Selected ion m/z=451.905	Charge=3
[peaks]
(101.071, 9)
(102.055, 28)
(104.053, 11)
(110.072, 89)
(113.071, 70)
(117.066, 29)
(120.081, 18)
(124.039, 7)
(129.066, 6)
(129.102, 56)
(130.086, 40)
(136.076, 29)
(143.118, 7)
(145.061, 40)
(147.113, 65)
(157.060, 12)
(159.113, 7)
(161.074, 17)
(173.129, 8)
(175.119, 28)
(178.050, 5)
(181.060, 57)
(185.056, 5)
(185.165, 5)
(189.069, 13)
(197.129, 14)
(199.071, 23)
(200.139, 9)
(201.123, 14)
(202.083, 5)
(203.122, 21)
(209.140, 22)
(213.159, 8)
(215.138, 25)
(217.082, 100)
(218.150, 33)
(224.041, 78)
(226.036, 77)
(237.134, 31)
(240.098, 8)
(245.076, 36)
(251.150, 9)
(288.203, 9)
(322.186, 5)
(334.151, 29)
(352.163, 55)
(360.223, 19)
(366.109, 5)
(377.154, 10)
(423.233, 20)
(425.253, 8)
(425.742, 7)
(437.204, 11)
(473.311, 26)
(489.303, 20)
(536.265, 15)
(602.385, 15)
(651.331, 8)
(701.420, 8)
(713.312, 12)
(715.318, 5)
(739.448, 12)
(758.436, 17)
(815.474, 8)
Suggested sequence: DELEQHLGTIAK
ID confidence: secure
Formula: C58H96N16O21
Bonds covered: 6 of 11
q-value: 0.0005
From protein: Chaperone protein HtpG (htpG, P46208)
Organism: Bacillus subtilis
Residues whose order the peaks leave open: D1-E2, L3-Q5, G8-I10
Assigned peaks:
101.071,imm Q
102.055,imm E
110.072,imm H
129.102,y1-H2O
130.086,y1-NH3
147.113,y1
200.139,y2-H2O
201.123,y2-NH3
217.082,a2
218.150,y2
245.076,b2
425.253,y8-H2O^2+
425.742,y8-NH3^2+
489.303,y5
602.385,y6
739.448,y7

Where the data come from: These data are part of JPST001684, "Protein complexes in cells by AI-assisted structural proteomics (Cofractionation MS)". This one is from Bacillus subtilis subsp. subtilis str. 168. The sample: strain: 168. Digestion was done with trypsin. For these measurements the instrument was Q Exactive.